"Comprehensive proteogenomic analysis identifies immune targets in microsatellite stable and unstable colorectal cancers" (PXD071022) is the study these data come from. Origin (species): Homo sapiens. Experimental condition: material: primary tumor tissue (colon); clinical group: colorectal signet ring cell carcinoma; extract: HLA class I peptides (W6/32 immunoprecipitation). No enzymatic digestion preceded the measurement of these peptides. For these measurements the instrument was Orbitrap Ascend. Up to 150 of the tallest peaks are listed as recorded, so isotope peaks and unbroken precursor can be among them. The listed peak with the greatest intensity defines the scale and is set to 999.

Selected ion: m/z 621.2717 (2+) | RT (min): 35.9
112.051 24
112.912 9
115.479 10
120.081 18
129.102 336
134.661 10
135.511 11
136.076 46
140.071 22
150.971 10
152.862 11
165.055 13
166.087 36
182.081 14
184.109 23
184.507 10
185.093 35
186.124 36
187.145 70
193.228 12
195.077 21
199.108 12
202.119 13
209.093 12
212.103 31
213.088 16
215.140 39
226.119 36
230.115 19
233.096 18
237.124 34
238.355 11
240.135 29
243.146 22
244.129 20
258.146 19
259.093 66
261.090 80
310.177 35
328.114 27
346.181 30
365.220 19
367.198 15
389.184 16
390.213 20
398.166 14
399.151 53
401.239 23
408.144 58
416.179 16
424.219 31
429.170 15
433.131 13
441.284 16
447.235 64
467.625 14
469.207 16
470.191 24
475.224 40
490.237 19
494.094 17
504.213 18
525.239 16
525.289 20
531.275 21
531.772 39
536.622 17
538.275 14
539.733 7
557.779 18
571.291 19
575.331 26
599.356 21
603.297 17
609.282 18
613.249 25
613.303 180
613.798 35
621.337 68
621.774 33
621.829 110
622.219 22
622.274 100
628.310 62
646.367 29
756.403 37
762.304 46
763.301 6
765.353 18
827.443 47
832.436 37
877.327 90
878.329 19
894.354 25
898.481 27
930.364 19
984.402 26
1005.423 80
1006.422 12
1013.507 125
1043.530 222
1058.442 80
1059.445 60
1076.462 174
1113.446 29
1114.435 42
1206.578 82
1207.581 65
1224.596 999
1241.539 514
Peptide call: KEMDEEDKAF (confidence 0.90)
PTMs: none
Monoisotopic mass: 1240.5282 Da
Mass error: +0.5 ppm
Explained intensity: 23%
Cleavages seen: 8 of 9
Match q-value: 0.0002
Source protein: Translation machinery-associated protein 7 (TMA7, Q9Y2S6)
Location: 20-29
Taxon: Homo sapiens
Order not fixed by the main ion series: none
Marked peaks: 120.081 is imm. F, 166.087 is y1, 237.124 is y2, 240.135 is b2-H2O, 258.146 is b2, 365.220 is y3, 389.184 is b3, 504.213 is b4, 762.304 is b6, 763.301 is b6 iso1, 877.327 is b7, 878.329 is b7 iso1, 984.402 is y8, 1005.423 is b8, 1006.422 is b8 iso1, 1058.442 is b9-H2O, 1059.445 is b9-H2O iso1, 1076.462 is b9, 1113.446 is y9, 1241.539 is prec